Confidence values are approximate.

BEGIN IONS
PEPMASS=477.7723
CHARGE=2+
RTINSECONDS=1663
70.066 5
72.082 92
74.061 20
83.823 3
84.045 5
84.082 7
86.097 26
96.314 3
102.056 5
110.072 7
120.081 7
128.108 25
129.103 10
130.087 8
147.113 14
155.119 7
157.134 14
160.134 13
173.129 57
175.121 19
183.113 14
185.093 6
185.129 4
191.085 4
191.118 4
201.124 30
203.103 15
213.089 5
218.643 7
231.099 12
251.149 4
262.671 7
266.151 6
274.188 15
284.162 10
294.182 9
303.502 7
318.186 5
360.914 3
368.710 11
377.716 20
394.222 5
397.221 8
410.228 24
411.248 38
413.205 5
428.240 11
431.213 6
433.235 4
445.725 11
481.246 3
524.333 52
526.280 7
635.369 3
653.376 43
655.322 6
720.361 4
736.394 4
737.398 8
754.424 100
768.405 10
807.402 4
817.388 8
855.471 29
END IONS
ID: VTTEIHVR
Match probability: 99%
Other candidates: nothing close
Molecular formula: C41H71N13O13; Protein's organism: Drosophila melanogaster; Stretches of unproven order: none
What each peak is:
imm(V)	72.082
imm(T)	74.061
imm(E-18)	84.045
imm(L/I)	86.097
imm(E)	102.056
imm(H)	110.072
a2	173.129
y1	175.121
b2-18	183.113
int TT-18	185.093
b2	201.124
int TT	203.103
int TE-18	213.089
int TE	231.099
int IH	251.149
y4^2+	262.671
y2	274.188
b3-18	284.162
y5-18^2+	318.186
y6-18^2+	368.710
y6^2+	377.716
y3-17	394.222
y3	411.248
b4-18	413.205
y7^2+	428.240
b4	431.213
y4	524.333
y5-18	635.369
y5	653.376
y6-17	737.398
y6	754.424
y7	855.471

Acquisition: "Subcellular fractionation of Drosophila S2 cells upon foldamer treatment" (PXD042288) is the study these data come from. Biological source: Drosophila melanogaster. Sample conditions: material: cultured cells; medium: Schneider's Drosophila medium; time: 48 h. Peptides were produced with trypsin as the protease. Mass spectrometer: Q Exactive HF. Fragmentation method: HCD.